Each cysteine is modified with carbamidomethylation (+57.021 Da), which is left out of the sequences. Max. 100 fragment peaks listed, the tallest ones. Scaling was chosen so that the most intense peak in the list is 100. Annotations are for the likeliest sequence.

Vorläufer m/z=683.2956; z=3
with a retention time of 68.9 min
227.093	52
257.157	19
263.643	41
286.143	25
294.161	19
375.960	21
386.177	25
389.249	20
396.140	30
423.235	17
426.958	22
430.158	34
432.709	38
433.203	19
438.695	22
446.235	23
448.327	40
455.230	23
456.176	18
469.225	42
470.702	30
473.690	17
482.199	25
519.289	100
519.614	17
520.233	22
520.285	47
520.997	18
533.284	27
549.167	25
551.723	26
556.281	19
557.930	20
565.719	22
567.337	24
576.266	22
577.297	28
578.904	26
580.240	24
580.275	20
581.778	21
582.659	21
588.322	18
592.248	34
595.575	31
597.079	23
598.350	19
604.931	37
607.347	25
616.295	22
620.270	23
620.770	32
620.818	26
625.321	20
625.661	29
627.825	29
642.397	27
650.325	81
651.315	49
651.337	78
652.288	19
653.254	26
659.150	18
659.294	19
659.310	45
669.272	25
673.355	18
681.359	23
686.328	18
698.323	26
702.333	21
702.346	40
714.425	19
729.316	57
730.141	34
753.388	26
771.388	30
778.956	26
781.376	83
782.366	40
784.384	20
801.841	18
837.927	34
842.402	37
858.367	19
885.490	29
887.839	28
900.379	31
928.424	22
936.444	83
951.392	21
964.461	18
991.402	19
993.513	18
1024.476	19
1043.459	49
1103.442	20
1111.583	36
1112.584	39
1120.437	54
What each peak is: {"519.29": "y4+", "650.33": "y5+ +M", "781.38": "y6+ +M", "928.42": "y7+ +F", "1043.46": "y8+ +D", "900.38": "y14++", "386.18": "b3+ +FTH", "729.32": "b6+ +EVD", "438.70": "b7++ +F", "1120.44": "b9+ +ED", "951.39": "b15++", "257.16": "y2-H2O+", "858.37": "b7-H2O+", "551.72": "b9-H2O++"}
Match: FTHEVDFEDFMMPFQK
Posterior probability: 99%
Modifications: none | Molecular formula: C95H130N20O27S2 | Monoisotopic mass: 2046.8856 Da | Share of listed intensity explained: 20% | Backbone bonds with an ion: 10 of 15 | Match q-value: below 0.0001 | Neutral mass: 2046.865 Da

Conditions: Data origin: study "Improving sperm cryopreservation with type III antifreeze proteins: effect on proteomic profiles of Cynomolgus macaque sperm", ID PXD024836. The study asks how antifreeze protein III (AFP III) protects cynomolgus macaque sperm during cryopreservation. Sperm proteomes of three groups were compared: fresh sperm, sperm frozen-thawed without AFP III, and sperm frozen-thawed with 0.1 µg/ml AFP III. Recorded for this sample: organism: Macaca fascicularis; material: sperm. The peptides result from digestion with trypsin. Run on timsTOF Pro.